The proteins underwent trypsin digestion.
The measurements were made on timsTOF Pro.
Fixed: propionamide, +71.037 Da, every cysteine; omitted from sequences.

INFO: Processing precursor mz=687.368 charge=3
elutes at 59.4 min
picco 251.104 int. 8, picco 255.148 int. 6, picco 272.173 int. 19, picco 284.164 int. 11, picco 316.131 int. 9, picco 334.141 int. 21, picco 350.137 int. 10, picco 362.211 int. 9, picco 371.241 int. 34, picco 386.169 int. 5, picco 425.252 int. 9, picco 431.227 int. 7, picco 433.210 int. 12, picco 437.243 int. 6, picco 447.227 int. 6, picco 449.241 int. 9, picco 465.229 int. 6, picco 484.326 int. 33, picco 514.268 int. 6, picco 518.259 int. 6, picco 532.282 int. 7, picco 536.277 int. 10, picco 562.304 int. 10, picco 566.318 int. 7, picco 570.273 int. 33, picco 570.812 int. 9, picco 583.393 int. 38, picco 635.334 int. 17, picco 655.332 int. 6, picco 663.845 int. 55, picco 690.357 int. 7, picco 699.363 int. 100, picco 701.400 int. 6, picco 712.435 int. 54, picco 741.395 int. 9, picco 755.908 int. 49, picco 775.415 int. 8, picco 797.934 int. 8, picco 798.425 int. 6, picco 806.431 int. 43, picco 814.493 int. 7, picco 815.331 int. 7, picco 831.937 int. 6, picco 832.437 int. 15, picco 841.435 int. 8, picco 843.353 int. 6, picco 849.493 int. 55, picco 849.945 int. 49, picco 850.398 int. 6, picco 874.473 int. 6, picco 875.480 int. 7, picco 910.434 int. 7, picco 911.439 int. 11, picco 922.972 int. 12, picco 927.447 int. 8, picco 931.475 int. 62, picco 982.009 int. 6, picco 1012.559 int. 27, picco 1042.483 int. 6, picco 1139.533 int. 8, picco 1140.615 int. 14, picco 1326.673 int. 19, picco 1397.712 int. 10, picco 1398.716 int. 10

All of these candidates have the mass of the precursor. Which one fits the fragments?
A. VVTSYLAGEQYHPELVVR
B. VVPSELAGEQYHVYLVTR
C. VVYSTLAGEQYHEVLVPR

C (VVYSTLAGEQYHEVLVPR).

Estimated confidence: very high
Identified fragments: 251.10 internal-YS; 255.15 y(2)-NH3; 272.17 y(2); 362.21 b(3); 371.24 y(3); 386.17 internal-AGEQ; 425.25 y(7)++; 431.23 b(4)-H2O; 449.24 b(4); 484.33 y(4); 532.28 b(5)-H2O; 562.30 y(9)-NH3++; 570.81 y(9)++; 583.39 y(5); 635.33 y(10)++; 655.33 y(11)-NH3++; 663.85 y(11)++; 690.36 y(12)-H2O++; 699.36 y(12)++; 712.44 y(6); 755.91 y(13)++; 806.43 y(14)++; 841.44 y(15)-NH3++; 849.49 y(7); 849.95 y(15)++; 922.97 y(16)-NH3++; 931.48 y(16)++; 1012.56 y(8); 1140.62 y(9); 1326.67 y(11); 1397.71 y(12); 1398.72 y(12) isotope